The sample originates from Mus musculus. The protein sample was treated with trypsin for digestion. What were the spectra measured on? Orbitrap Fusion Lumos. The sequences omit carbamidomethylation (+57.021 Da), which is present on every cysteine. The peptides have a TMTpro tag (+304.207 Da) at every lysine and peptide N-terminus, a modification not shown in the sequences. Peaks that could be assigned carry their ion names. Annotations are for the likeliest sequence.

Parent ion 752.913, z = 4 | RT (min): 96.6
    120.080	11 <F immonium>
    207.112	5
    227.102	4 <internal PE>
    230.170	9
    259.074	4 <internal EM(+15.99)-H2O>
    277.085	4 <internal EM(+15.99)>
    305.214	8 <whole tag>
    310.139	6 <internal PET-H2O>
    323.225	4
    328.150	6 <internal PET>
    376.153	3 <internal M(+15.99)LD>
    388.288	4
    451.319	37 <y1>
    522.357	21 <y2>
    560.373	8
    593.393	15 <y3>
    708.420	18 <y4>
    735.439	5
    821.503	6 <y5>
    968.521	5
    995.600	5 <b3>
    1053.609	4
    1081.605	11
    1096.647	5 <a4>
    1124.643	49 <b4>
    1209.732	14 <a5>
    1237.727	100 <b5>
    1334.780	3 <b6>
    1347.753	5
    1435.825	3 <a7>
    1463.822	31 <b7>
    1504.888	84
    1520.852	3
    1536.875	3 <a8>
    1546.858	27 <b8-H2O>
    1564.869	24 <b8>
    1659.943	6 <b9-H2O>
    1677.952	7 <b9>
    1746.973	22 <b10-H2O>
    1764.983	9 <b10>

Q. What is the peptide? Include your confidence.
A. KEEEIPETISFEM(+15.99)LDAAK
Probability correct: 99%